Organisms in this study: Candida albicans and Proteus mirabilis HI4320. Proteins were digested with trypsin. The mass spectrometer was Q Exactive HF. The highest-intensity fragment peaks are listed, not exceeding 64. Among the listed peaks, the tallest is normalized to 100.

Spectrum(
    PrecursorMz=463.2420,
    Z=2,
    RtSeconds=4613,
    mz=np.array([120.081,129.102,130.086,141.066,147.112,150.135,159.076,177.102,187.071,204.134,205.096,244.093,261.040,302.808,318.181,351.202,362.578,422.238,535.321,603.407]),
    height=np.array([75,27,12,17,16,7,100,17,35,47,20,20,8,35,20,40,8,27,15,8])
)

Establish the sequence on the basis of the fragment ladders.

Charge 2+ and m/z 463.2420 put the neutral mass of the precursor at 924.469 Da.

y-ion ladder, read starting at the C-terminus, from H2O plus a proton (19.018):
y1 147.112: +128.094 = K
y2 204.134: +57.022 = G
y3 351.202: +147.068 = F
y4 422.238: +71.036 = A
y5 535.321: +113.083 = L/I
Whole peptide (MH+) minus the last y ion: 390.16 = unidentified residues

b ions, from the N-terminus, starting at a proton (1.007):
b ion 187.071: +186.064 = a gap, perhaps W, or A + D, or E + G
b ion 244.093: +57.022 = G

Between the cleavages of b 244.093 and y 535.321, by the precursor mass: 147.07 = F

Partial sequence: <gap 186.064>GFLAFGK. Mass does not tell L from I, so L stands for either.

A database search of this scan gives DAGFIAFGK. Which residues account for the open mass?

The gap of 186.064 is DA, calculated 186.064.
The peptide's calculated mass is 924.471 Da.

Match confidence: 99%
Peak annotations: [(147.112, "y1"), (204.134, "y2"), (351.202, "y3"), (422.238, "y4"), (535.321, "y5"), (187.071, "b2"), (244.093, "b3"), (129.102, "y1-H2O"), (130.086, "y1-NH3"), (159.076, "a2"), (177.102, "GF-CO internal"), (205.096, "GF internal"), (318.181, "GFI internal"), (120.081, "Imm-F")]